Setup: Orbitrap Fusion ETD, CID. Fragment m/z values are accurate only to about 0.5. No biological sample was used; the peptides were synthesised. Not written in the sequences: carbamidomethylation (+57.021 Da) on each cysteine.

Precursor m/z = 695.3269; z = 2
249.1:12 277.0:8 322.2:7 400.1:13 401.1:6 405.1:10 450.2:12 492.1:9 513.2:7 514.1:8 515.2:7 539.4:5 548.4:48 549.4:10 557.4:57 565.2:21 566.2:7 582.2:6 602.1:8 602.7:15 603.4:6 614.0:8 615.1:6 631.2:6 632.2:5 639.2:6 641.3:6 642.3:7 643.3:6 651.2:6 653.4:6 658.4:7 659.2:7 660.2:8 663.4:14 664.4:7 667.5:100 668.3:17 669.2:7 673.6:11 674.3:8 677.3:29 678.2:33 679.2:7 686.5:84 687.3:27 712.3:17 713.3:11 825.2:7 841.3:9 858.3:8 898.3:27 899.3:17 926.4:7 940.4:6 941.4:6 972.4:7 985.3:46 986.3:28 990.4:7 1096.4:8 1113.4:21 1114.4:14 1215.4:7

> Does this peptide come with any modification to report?
None to report.

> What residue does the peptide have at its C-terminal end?
It is arginine (R).

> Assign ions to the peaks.
322.2,y(2)+
450.2,y(3)+
565.2,y(4)+
712.3,y(5)+
841.3,y(6)+
898.3,y(7)+
985.3,y(8)+
1113.4,y(9)+
557.4,y(9)++
277.0,b(2)+
405.1,b(3)+
492.1,b(4)+
678.2,b(6)+
825.2,b(7)+
940.4,b(8)+
1215.4,b(10)+
1096.4,y(9)-NH3+
548.4,y(9)-H2O++
660.2,b(6)-H2O+
249.1,a(2)+
686.5,precursor-H2O++
566.2,y(4)+ M+1
679.2,b(6)+ M+1
899.3,y(7)+ M+1
986.3,y(8)+ M+1
1114.4,y(9)+ M+1

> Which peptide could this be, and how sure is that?
YLQSGEFDQFR
Confidence: 99%

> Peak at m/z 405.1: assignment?
mz=405.1; ion=b(3)+; description=the first 3 residues (YLQ), charge 1+

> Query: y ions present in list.
y2, y3, y4, y5, y6, y7, y8 and y9.